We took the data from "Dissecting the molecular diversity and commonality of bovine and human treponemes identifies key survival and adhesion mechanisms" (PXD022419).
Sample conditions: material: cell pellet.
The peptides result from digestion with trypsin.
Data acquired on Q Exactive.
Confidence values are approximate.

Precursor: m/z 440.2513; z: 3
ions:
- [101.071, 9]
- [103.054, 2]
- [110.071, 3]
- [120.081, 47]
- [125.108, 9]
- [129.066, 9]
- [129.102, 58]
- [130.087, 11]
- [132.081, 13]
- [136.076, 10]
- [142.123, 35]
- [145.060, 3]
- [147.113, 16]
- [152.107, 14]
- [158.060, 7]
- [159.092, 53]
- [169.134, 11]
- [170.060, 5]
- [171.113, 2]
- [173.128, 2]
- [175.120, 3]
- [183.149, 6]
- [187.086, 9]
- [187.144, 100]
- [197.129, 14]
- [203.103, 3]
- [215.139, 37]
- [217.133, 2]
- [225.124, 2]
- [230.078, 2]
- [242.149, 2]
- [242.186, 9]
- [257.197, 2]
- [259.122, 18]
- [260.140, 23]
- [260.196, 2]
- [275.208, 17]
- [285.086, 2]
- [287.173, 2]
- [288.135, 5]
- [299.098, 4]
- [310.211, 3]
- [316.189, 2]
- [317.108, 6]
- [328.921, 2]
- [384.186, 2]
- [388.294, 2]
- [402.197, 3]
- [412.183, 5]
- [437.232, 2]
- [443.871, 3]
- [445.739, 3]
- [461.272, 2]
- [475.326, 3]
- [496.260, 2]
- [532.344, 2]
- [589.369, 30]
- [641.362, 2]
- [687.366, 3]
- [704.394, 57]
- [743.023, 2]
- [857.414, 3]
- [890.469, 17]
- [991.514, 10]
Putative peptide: LTLTWN[Deamidated]GGSLKK, probability 99%
PTMs: deamidation on N6
Elemental formula: C60H99N15O18
Protein: Uncharacterized protein (TPHV1_310012, A0A0B7GV42)
Residues: 104-115
Order not fixed by the main ion series: L1-T2
Peak annotations: 187.144 (a2) | 129.102 (y1-H2O) | 704.394 (y7) | 159.092 (Imm-W) | 215.139 (b2) | 589.369 (y6) | 260.140 (internal TW-CO) | 890.469 (y8) | 275.208 (y2) | 147.113 (y1) | 197.129 (b2-H2O) | 130.087 (y1-NH3) | 991.514 (y9) | 242.186 (internal LK) | 317.108 (internal N[Deamidated]GGS) | 288.135 (internal TW) | 475.326 (y4) | 445.739 (y8^2+) | 310.211 (b3-H2O) | 145.060 (internal GS) | 687.366 (y7-NH3) | 532.344 (y5) | 496.260 (y9^2+) | 388.294 (y3) | 230.078 (internal N[Deamidated]GG) | 437.232 (y8-NH3^2+) | 316.189 (internal TLT) | 257.197 (y2-H2O)